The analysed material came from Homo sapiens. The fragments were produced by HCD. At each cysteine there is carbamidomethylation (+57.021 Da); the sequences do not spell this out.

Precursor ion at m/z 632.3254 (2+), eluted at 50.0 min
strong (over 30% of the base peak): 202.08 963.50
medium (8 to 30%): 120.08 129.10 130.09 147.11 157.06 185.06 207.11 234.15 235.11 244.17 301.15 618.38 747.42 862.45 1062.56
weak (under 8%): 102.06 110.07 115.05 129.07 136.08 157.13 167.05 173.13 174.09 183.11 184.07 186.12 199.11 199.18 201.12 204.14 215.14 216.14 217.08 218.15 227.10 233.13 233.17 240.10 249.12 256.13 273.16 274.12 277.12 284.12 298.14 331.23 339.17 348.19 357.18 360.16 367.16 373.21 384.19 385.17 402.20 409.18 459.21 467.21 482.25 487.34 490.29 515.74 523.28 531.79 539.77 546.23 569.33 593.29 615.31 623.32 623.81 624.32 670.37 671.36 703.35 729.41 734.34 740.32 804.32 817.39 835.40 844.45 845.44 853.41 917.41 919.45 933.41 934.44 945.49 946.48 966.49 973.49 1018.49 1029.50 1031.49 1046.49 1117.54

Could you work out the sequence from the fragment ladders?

The precursor's neutral mass is 1262.636 Da, given m/z 632.3254 and charge 2+.

y ladder as read from the C-terminus, with water plus a proton (19.018) as the base:
y1 147.11: +128.09 = K
y2 218.15: +71.04 = A
y3 331.23: +113.08 = L/I
y4 487.34: +156.11 = R
y5 618.38: +131.04 = M
y6 747.42: +129.04 = E
y7 862.45: +115.03 = D
y8 963.50: +101.05 = T
y9 1062.56: +99.06 = V
What is left from the last y ion to MH+: 201.08 = perhaps N + S (order unknown)

b series, read from the N-terminus, starting from a proton (1.007):
b2 202.08: +201.07 = perhaps N + S (order unknown)
b3 301.15: +99.07 = V
b4 402.20: +101.05 = T
b(n) 933.41: +531.21 = an unread stretch
b(n) 1046.49: +113.08 = L/I
b(n) 1117.54: +71.05 = A
Subtracting water and the last b ion from MH+: 128.09 = K

Result: <201.07>VTDEMRLAK, incomplete where a mass is shown. L = Leu or Ile.

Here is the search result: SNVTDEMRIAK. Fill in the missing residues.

201.07: SN, 201.075 by calculation
Peptide mass: 1262.629 Da (calculated).

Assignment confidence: very high
Identified fragments:
- 102.06: Imm-E
- 129.10: y1-H2O
- 130.09: y1-NH3
- 147.11: y1
- 174.09: a2
- 184.07: b2-H2O
- 185.06: b2-NH3
- 201.12: y2-NH3
- 202.08: b2
- 217.08: int TD
- 218.15: y2
- 273.16: a3
- 284.12: b3-NH3
- 301.15: b3
- 331.23: y3
- 384.19: b4-H2O
- 385.17: b4-NH3
- 402.20: b4
- 467.21: b8++
- 482.25: y8++
- 487.34: y4
- 523.28: y9-NH3++
- 531.79: y9++
- 618.38: y5
- 623.32: precursor-H2O++
- 623.81: precursor-NH3++
- 624.32: precursor-NH3++ 13C
- 729.41: y6-H2O
- 747.42: y6
- 844.45: y7-H2O
- 862.45: y7
- 933.41: b8
- 945.49: y8-H2O
- 946.48: y8-NH3
- 963.50: y8
- 1046.49: b9
- 1062.56: y9
- 1117.54: b10